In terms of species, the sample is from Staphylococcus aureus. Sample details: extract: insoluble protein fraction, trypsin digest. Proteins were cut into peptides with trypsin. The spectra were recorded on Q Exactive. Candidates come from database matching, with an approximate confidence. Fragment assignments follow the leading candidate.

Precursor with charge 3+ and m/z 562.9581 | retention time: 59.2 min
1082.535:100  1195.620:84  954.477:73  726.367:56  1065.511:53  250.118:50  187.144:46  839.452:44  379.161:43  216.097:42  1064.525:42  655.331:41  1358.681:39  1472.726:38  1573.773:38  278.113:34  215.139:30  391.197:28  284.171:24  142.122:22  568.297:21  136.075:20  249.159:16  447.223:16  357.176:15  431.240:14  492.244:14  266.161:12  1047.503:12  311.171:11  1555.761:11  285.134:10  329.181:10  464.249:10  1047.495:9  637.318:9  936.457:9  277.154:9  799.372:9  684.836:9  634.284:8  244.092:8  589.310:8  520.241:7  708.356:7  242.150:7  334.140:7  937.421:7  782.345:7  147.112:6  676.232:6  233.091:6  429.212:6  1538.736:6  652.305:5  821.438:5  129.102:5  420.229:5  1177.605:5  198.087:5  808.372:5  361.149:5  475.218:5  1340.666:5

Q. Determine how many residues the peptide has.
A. 14 residues long.

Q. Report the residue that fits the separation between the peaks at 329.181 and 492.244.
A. The match is tyrosine (Y): gap 163.063, residue mass 163.063.

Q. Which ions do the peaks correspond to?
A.
y1	147.11
y2	284.17
y3	431.24
y4	568.30
y5	655.33
y6	726.37
y7	839.45
y7(2+)	420.23
y8	954.48
y9	1082.54
y10	1195.62
y11	1358.68
y12	1472.73
y13	1573.77
b2	215.14
b3	329.18
b4	492.24
y1-H2O	129.10
y2-H2O	266.16
y5-H2O	637.32
y6-H2O	708.36
y7-H2O	821.44
y9-H2O	1064.53
y9-NH3	1065.51
y10-H2O	1177.61
y10-H2O(2+)	589.31
y11-H2O	1340.67
y13-H2O	1555.76
b3-H2O	311.17
b4-NH3	475.22
a2	187.14
a4	464.25
int TN-H2O	198.09
int TN	216.10
int IQ	242.15
int QD	244.09
int YI-CO	249.16
int NY-CO	250.12
int YI	277.15
int NY	278.11
int HF	285.13
int IQD	357.18
int TNY-H2O	361.15
int TNY	379.16
int NYI	391.20
int YIQD	520.24
imm. Y	136.08

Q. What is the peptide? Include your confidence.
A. ITNYIQDLASHFHK
Probability correct: 99%